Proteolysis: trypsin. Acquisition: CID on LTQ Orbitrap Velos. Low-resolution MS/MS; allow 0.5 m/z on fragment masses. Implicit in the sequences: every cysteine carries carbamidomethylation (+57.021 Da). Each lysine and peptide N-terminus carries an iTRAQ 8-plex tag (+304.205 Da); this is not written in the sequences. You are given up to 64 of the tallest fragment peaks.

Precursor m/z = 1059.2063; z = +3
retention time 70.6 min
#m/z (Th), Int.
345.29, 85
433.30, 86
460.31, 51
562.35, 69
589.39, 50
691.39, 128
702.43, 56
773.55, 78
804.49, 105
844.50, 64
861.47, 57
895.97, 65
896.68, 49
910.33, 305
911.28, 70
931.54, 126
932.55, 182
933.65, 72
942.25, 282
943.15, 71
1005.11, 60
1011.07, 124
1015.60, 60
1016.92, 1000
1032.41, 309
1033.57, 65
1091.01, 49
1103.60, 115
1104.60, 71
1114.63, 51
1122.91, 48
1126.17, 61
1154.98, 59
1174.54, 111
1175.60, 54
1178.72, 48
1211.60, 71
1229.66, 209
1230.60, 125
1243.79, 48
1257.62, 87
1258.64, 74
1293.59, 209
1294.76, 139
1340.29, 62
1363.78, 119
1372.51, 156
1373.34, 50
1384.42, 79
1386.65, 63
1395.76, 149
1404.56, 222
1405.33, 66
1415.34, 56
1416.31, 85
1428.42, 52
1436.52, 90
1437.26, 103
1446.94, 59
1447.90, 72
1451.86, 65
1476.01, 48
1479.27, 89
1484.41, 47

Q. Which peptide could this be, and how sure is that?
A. {"QEELGAM[Oxidation]VDKEM[Oxidation]AATSAAIEDAVR": 0.99}

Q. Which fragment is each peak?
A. y3 (345.29) | b1 (433.30) | y4 (460.31) | b2 (562.35) | y5 (589.39) | b3 (691.39) | y6 (702.43) | y7 (773.55) | b4 (804.49) | b5 (861.47) | y9 (931.54) | b6 (932.55) | b6 iso1 (933.65) | y15++ (942.25) | y10-NH3 (1015.60) | y10 (1032.41) | y10 iso1 (1033.57) | y11 (1103.60) | y11 iso1 (1104.60) | y12 (1174.54) | y12 iso1 (1175.60) | b8 (1178.72) | b9 (1293.59) | b9 iso1 (1294.76) | y23++ (1372.51) | b21++ (1416.31) | b22++ (1451.86)

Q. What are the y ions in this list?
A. y3, y4, y5, y6, y7, y9, y10, y11, y12, y15 and y23.

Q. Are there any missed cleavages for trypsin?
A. 1 (after K10).